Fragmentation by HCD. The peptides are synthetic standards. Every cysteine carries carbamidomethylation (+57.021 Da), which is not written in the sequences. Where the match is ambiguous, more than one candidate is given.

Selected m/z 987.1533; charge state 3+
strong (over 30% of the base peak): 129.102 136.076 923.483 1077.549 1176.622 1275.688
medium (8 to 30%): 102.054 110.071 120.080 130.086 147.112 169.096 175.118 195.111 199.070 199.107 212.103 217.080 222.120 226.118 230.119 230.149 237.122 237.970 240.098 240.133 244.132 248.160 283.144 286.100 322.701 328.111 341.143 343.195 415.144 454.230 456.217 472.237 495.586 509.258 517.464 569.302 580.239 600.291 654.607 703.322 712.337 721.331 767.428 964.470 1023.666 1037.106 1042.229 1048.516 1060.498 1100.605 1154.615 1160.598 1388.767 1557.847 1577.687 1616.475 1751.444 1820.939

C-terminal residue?
K, that is, lysine.

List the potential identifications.
VDKEQQTYFSESEIVVISRPDSSSTK [very strong, 99%]

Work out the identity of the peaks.
129.10 = y1-H2O; 1275.69 = y12; 136.08 = Y immonium; 1176.62 = y11; 1077.55 = y10; 472.24 = b4; 120.08 = F immonium; 964.47 = y9; 454.23 = b4-H2O; 721.33 = y7; 217.08 = internal-SE; 130.09 = y1-NH3; 1388.77 = y13; 147.11 = y1; 230.15 = y2-H2O; 248.16 = y2; 600.29 = b5; 102.05 = E immonium; 1820.94 = y17; 703.32 = y7-H2O; 343.20 = b3; 199.07 = internal-SE-H2O; 456.22 = internal-SRPD; 509.26 = y5

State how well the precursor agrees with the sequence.
Computed m/z 987.1559, giving -2.6 ppm error.

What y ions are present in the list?
y1, y2, y5, y7, y9, y10, y11, y12, y13 and y17.